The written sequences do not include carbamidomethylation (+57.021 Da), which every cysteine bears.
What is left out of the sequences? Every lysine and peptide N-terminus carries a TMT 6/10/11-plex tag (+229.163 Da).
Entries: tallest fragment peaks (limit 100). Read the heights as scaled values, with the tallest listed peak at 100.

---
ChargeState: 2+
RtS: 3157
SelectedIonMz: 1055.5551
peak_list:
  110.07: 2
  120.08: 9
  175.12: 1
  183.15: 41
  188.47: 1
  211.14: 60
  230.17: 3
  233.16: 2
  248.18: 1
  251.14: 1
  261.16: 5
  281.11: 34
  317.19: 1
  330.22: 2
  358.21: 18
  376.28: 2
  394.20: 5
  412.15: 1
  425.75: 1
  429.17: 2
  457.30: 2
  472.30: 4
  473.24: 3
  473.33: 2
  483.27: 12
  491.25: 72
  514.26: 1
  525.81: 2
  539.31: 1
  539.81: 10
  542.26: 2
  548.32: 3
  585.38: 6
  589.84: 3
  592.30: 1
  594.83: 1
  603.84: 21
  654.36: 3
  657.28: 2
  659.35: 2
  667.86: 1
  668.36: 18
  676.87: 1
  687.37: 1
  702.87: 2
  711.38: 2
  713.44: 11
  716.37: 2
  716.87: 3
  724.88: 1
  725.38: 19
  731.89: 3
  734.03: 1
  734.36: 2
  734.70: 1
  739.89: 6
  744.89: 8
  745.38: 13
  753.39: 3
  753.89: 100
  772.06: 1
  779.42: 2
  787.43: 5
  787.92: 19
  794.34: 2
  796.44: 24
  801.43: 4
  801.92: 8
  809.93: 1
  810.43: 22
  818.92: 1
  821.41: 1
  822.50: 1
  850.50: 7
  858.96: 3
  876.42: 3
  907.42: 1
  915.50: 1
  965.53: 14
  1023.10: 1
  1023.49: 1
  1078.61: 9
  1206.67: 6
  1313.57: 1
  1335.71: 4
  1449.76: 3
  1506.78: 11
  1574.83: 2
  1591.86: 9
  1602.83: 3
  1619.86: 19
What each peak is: y2 +FD at 281.11, y3 +L at 394.20, y4 +P at 491.25, b2 +EL at 472.30, b3 +L at 585.38, b4 +Q at 713.44, b5 +H at 850.50, b6 +D at 965.53, b7 +L at 1078.61, b8 +Q at 1206.67, b8(2+) at 603.84, b9 +E at 1335.71, b9(2+) at 668.36, b10 +N at 1449.76, b10(2+) at 725.38, b11 +G at 1506.78, b11(2+) at 753.89, b12 +I at 1619.86, b12(2+) at 810.43, b13(2+) +P at 858.96, b14(2+) +L at 915.50, y4-H2O at 473.24, b8-H2O(2+) at 594.83, b9-H2O(2+) at 659.35, b10-H2O(2+) at 716.37, b10-NH3(2+) at 716.87, b11-H2O(2+) at 744.89, b11-NH3(2+) at 745.38, b12-NH3 at 1602.83, b12-H2O(2+) at 801.43, b12-NH3(2+) at 801.92, a5 at 822.50, a12 at 1591.86, int(IP-CO) at 183.15, int(IP) at 211.14, int(LF-CO) at 233.16, int(LF) at 261.16, int(PLF) at 358.21, int(QENG) at 429.17, imm(H) at 110.07, imm(F) at 120.08, cleaved tag at 230.17
Peptide call: ELLQHDLQENGIPLFD, 99%
PTMs: only the fixed ones; Error: +0.5 ppm; Matched intensity: 80%; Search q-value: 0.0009

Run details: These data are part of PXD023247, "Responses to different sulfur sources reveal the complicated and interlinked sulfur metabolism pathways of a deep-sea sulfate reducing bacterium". The biological source of the sample is Oceanidesulfovibrio marinus. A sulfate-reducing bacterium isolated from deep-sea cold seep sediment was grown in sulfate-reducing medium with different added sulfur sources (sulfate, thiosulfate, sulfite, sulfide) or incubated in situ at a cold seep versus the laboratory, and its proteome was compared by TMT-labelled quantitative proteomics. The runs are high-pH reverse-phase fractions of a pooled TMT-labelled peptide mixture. Sample conditions: run type: fraction series; strain: CS1; material: cells. Cleavage enzyme: trypsin. Data were collected with HCD fragmentation on Q Exactive Plus.